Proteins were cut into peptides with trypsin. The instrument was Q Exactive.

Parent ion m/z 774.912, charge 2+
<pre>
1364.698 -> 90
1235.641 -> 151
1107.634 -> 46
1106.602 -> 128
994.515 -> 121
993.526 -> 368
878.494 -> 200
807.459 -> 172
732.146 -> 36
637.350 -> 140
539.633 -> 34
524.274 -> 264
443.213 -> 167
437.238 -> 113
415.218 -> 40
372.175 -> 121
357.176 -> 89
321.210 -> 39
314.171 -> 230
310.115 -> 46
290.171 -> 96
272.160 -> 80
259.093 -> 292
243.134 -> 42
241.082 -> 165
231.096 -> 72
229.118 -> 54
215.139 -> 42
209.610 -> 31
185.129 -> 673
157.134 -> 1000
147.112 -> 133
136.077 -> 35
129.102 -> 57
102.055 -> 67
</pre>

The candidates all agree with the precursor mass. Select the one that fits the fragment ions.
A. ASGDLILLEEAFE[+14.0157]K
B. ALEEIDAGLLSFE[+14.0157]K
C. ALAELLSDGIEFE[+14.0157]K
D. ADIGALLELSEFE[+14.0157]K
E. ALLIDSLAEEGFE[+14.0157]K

B; ALEEIDAGLLSFE[+14.0157]K. b and y ions that find a matching peak: 3 for A, 14 for B, 5 for C, 4 for D and 5 for E.

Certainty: high
Annotation:
imm(E)	102.055
y1-H2O	129.102
y1	147.112
a2	157.134
b2	185.129
int. LE-CO	215.139
int. ID	229.118
int. EE-CO	231.096
int. EE-H2O	241.082
int. LE	243.134
int. EE	259.093
y2-H2O	272.160
y2	290.171
b3	314.171
int. IDAG	357.176
int. LEE	372.175
a4	415.218
y3	437.238
b4	443.213
y4	524.274
y5	637.350
y7	807.459
y8	878.494
y9	993.526
y10	1106.602
y11	1235.641
y12	1364.698